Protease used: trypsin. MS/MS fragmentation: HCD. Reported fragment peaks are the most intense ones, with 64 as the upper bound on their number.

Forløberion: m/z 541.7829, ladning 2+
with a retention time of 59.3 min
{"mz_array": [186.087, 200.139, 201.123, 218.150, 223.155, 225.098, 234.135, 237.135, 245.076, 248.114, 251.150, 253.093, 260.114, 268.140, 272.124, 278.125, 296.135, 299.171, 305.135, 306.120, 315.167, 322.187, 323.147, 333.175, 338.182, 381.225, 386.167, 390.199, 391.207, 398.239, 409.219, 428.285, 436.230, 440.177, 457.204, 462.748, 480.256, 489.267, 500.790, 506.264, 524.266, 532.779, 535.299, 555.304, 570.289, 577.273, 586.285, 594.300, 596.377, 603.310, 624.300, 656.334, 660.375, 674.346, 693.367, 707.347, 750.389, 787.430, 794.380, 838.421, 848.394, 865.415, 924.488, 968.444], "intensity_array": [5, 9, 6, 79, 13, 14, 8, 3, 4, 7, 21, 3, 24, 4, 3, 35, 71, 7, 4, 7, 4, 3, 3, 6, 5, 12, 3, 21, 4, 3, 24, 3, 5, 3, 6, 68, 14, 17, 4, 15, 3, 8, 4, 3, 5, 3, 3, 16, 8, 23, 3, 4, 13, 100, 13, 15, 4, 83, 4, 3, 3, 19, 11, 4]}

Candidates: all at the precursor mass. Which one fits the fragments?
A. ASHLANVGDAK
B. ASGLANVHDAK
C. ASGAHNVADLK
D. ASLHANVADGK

Choice A (ASHLANVGDAK).

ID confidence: 99%
Peaks accounted for: 186.087 AN internal | 200.139 y2-18 | 201.123 y2-17 | 218.150 y2 | 223.155 HL-28 internal | 225.098 SH internal | 251.150 HL internal | 268.140 a3 | 272.124 VGD internal | 278.125 b3-18 | 296.135 b3 | 299.171 LAN internal | 315.167 y3-18 | 322.187 HLA internal | 333.175 y3 | 338.182 b7-18^2+ | 381.225 a4 | 386.167 NVGD internal | 390.199 y4 | 391.207 b4-18 | 398.239 LANV internal | 409.219 b4 | 436.230 HLAN internal | 462.748 y9^2+ | 480.256 b5 | 489.267 y5 | 506.264 y10^2+ | 532.779 precursor-18^2+ | 577.273 b6-17 | 586.285 y6-17 | 594.300 b6 | 603.310 y6 | 656.334 y7-18 | 674.346 y7 | 693.367 b7 | 750.389 b8 | 787.430 y8 | 848.394 b9-17 | 865.415 b9 | 924.488 y9